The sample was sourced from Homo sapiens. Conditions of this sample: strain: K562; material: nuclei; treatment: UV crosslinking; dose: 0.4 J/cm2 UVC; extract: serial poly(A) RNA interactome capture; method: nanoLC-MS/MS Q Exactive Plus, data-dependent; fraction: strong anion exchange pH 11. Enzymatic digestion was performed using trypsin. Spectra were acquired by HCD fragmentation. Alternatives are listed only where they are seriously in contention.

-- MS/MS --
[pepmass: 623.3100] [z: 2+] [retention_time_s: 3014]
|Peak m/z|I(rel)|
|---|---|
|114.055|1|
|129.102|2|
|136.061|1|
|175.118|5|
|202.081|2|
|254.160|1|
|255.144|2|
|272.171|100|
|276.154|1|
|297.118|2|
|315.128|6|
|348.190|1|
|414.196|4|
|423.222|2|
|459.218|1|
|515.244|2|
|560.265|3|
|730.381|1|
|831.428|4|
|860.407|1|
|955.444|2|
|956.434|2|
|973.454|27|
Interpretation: [Carbamyl]-ASNVTNKTDPR
Assignment confidence: 0.99
Alternative assignments: none
Mods: carbamylation on the N-terminus; Formula: C49H84N18O20; Precursor error: -4.4 ppm; Neutral mass: 1244.605 Da
Marked peaks:
272.171 y2+
175.118 y1+
831.428 y7+
956.434 b9-H2O+
255.144 y2-NH3+
202.081 b2+
459.218 internal NKTD
730.381 y6+
254.160 y2-H2O+